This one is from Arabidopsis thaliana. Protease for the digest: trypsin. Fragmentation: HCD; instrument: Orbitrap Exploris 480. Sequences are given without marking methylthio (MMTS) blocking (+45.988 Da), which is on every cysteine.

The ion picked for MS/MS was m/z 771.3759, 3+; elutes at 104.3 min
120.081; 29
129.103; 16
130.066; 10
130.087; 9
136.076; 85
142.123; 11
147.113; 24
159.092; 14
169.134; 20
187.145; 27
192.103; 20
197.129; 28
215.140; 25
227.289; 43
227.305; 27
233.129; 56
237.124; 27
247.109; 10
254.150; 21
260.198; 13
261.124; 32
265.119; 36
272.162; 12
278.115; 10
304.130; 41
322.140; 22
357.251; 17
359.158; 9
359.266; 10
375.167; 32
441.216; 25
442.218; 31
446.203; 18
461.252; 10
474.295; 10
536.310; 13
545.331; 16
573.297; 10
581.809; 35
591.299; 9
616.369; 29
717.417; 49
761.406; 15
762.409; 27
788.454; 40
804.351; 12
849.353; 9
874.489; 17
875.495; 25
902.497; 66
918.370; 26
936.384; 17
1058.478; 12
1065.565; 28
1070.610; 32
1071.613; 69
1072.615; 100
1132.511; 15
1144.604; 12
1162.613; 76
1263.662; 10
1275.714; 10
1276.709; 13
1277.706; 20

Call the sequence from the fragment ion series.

Taking the precursor at m/z 771.3759 with its charge of 3+, we get a neutral mass of 2311.106 Da.

y series, read from the C-terminus, starting from water plus a proton (19.018):
y1 147.113: +128.095 = K
y2 260.198: +113.085 = L/I
y3 359.266: +99.068 = V
y4 474.295: +115.029 = D
y5 545.331: +71.036 = A
y6 616.369: +71.038 = A
y7 717.417: +101.048 = T
y8 788.454: +71.037 = A
y9 902.497: +114.043 = N
y10 1065.565: +163.068 = Y
y11 1162.613: +97.048 = P
y12 1263.662: +101.049 = T
Delta (MH+ - last y): 1048.45 = an unassigned stretch

b series, reading in from the N-terminus, initial value a proton (1.007):
b2 215.140: +214.133 = possibly L/I + T
b3 272.162: +57.022 = G
b ion 849.353: +577.191 = an unassigned stretch
b ion 936.384: +87.031 = S

Between the cleavages of b 936.384 and y 1263.662, by the precursor mass: 113.07 = L/I

What the steps support is <gap 214.133>G<gap 577.191>SLTPYNATAADVLK; they leave the rest open. Each L may be isoleucine.

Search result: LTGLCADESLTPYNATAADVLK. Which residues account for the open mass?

- LT: calculated 214.132, observed 214.133
- LC(mmts)ADE: calculated 577.188, observed 577.191
The peptide's calculated mass is 2311.108 Da.

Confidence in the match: 0.99
Annotation: y1 147.113, y2 260.198, y3 359.266, y4 474.295, y5 545.331, y6 616.369, y7 717.417, y8 788.454, y9 902.497, y10 1065.565, y11 1162.613, y11(2+) 581.809, y12 1263.662, b2 215.140, b3 272.162, b8 849.353, b9 936.384, y1-18 129.103, y1-17 130.087, y11-18 1144.604, y11-17(2+) 573.297, b2-18 197.129, b3-18 254.150, b9-18 918.370, b11-18 1132.511, a2 187.145, internal-PY-28 233.129, internal-PY 261.124, internal-YN 278.115, internal-TAAD 359.158, internal-PYN 375.167, internal-PYNA 446.203, Imm-Y 136.076